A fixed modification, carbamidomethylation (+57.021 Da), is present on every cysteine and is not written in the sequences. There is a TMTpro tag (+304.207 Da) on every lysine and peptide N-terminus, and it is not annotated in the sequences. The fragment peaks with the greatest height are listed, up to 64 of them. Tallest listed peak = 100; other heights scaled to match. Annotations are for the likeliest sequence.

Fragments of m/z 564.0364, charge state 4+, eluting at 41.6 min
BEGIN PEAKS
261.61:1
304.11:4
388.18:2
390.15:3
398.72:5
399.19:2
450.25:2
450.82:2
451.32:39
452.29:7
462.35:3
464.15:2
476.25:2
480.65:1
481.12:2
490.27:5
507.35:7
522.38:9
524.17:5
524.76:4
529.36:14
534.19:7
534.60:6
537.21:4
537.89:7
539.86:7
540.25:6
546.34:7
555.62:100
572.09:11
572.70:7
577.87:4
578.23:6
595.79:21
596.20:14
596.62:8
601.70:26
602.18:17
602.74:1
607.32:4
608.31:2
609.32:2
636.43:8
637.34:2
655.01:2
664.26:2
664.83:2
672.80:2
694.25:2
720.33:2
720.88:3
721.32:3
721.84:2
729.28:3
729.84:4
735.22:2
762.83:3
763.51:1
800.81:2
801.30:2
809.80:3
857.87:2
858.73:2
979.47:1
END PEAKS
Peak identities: 451.32 (y1 +K); 522.38 (y2 +A); 636.43 (y3 +N); 398.72 (y4++ +C); 572.09 (b11-H2O+++); 595.79 (b12-H2O+++); 601.70 (b12+++ or y12-H2O+++); 452.29 (y1 13C); 637.34 (y3 13C)
Rank 1: QYHHETDEICNAK (confident)
Modifications: only the fixed ones
Chemical formula: C84[13C]14H151N23[15N]4O31S
Backbone bonds with an ion: 4 of 12
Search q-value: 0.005
Species: Streptomyces formicae

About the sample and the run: Species of origin: Streptomyces formicae. Sample details: material: whole-cell biomass; medium: SFM agar; time: 5 days growth. Digest: trypsin. Instrument = Orbitrap Eclipse; fragmentation = CID. Fragment tolerance: 0.5 m/z.